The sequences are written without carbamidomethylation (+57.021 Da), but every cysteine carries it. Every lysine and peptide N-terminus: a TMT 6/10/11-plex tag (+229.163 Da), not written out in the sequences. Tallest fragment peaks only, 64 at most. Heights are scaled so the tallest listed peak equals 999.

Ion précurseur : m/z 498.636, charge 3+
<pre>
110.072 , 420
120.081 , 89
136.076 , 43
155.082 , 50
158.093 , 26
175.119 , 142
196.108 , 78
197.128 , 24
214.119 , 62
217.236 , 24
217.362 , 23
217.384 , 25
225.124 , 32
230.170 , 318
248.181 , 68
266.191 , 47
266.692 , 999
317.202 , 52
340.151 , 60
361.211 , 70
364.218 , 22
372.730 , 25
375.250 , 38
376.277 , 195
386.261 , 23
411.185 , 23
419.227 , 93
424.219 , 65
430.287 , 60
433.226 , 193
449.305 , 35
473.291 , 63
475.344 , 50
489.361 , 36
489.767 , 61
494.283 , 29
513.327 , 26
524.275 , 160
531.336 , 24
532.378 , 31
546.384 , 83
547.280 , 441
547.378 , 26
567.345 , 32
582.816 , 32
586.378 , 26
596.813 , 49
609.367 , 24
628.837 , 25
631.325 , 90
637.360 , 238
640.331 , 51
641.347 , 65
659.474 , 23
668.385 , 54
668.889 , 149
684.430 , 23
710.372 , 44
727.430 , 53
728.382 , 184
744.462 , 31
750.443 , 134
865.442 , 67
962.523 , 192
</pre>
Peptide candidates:
1. MYLLPDKR | 99%
Elemental formula: C63[13C]8H118N14[15N]2O16S
Monoisotopic mass: 1492.8842 Da
Bond coverage: 6 of 7
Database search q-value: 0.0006
Residues whose order the peaks leave open: P5-D6
Assigned peaks:
ion	m/z
y1	175.119
y2	532.378
y2++	266.692
y4	744.462
y4++	372.730
y7++	567.345
b1	361.211
b2	524.275
b3	637.360
b4	750.443
b6	962.523
y1-NH3	158.093
y4-NH3	727.430
y4-NH3++	364.218
a3	609.367
immonium Y	136.076
whole tag	230.170

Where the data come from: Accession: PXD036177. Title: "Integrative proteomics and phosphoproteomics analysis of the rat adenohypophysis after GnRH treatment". The sample was sourced from Rattus norvegicus. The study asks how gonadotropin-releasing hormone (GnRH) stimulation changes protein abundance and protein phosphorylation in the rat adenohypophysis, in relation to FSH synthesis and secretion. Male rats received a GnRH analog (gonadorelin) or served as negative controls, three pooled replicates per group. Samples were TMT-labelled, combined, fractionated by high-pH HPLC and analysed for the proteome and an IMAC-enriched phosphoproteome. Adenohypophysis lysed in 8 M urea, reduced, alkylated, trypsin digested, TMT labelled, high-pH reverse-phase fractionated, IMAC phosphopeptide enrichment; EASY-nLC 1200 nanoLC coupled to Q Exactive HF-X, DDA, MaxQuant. The sample: material: adenohypophysis; multiplexed conditions: negative control and GnRH (gonadorelin) treated. enzyme=trypsin. The method of fragmentation was HCD.